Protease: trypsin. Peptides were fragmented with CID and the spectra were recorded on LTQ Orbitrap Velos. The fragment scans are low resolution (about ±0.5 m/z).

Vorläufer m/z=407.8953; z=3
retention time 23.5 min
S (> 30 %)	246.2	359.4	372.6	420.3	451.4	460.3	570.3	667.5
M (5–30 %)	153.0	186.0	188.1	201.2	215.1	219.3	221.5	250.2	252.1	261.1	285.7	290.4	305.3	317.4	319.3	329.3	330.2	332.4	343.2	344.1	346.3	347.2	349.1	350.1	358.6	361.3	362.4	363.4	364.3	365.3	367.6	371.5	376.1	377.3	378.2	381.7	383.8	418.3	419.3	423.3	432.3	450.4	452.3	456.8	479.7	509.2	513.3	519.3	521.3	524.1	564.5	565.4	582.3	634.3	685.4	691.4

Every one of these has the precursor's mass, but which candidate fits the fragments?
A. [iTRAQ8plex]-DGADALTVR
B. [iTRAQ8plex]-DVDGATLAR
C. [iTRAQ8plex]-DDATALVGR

(B)
For the b and y ions, the match counts are 2 for A, 7 for B and 2 for C.

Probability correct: 99%
Peak annotations:
* 246.2 = y2
* 346.3 = b4^2
* 359.4 = y3
* 381.7 = b5^2
* 420.3 = b1
* 432.3 = b6^2
* 460.3 = y4
* 519.3 = b2
* 634.3 = b3
* 691.4 = b4